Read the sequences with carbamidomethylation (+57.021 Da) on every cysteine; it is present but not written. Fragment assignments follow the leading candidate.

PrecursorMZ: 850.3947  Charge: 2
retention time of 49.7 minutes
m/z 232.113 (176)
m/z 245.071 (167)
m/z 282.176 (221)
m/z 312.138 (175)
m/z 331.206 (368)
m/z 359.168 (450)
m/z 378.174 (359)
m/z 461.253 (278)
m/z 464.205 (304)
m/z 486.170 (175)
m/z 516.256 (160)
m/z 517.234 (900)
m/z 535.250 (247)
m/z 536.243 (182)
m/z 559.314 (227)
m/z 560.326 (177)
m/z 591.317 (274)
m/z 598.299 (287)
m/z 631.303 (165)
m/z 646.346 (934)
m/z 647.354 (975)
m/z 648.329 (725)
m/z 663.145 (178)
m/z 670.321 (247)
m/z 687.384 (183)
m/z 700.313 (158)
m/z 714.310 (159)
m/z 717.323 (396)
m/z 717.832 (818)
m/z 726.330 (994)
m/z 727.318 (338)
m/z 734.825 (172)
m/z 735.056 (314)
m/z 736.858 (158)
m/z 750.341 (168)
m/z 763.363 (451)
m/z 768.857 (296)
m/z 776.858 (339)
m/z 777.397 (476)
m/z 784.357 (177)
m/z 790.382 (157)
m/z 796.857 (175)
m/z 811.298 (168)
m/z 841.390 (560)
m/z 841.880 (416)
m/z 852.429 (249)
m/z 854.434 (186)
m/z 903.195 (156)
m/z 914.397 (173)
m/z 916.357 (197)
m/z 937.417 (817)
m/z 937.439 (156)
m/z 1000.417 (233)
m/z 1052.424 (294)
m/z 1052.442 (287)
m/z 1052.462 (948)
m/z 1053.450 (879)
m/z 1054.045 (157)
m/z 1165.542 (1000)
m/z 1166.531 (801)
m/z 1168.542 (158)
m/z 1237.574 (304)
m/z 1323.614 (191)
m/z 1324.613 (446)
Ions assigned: 331.206 (y3 +VGR); 559.314 (y5 +VE); 646.346 (y6 +S); 777.397 (y7 +M); 937.417 (y8 +C); 1052.442 (y9 +D); 1165.542 (y10 +L); 1323.614 (y12 +SA); 726.330 (y13^2+ +Q); 776.858 (y14^2+ +T); 464.205 (b4); 535.250 (b5 +A); 648.329 (b6 +L); 763.363 (b7 +D); 717.323 (y13-H2O^2+); 717.832 (y13-NH3^2+); 359.168 (b3-H2O); 517.234 (b5-H2O); 631.303 (b6-NH3); 841.390 (prec-H2O^2+); 841.880 (prec-NH3^2+)
Peptide matches:
1) FTQSALDCMSVEVGR (99%)
Theoretical neutral mass: 1698.7705 Da; Explained intensity: 48%; Backbone bonds with an ion: 11 of 14; From protein: Dynactin subunit 1 (DCTN1, Q14203); Position in protein: 752-766; Residues whose order the peaks leave open: V11-E12, V13-R15

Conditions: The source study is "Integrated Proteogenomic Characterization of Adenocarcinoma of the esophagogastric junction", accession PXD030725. Source species: Homo sapiens. Sample conditions: material: esophagogastric junction tissue. Protease for the digest: trypsin. The data come from autoflex.